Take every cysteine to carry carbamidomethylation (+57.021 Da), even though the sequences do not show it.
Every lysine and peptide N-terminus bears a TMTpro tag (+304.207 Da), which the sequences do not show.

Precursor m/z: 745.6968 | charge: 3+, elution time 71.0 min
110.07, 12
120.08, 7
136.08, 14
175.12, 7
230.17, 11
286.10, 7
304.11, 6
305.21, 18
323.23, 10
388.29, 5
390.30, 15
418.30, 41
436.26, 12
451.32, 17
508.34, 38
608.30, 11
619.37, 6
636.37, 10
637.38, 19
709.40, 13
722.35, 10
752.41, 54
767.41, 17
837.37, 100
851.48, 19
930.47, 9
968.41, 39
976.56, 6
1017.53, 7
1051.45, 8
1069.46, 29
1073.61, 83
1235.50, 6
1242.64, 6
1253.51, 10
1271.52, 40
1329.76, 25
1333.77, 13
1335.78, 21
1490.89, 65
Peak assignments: [(451.32, "y1"), (508.34, "y2"), (637.38, "y3"), (752.41, "y4"), (851.48, "y5"), (436.26, "b1"), (608.30, "b3"), (722.35, "b4"), (837.37, "b5"), (968.41, "b6"), (1069.46, "b7"), (1271.52, "b9"), (619.37, "y3-H2O"), (1051.45, "b7-H2O"), (1253.51, "b9-H2O"), (286.10, "int(TSD-H2O)"), (304.11, "int(TSD)"), (305.21, "tag ion")]
What it could be:
1. MGDNDMTSDLVDEGK (confidence 99%)
Elemental formula: C79[13C]14H153N19[15N]4O35S2 | Error: -0.3 ppm | Bonds covered: 12 of 14 | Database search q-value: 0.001 | Protein match: LMBR1 domain containing 2 (Lmbrd2, D3ZUP8) | Protein's organism: Rattus norvegicus | Precursor neutral mass: 2234.069 Da | Specificity: one end was not made by the enzyme | Order taken from the database: G2-D3, S8-D9

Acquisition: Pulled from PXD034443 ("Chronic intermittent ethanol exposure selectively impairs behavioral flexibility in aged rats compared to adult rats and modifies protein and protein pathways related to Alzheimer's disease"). The sample under study is from Rattus norvegicus. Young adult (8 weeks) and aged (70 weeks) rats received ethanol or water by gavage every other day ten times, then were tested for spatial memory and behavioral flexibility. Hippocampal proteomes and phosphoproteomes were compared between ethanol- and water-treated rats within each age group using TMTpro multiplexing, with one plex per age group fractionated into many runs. For digestion, trypsin was used. Mass spectrometer used: Q Exactive HF.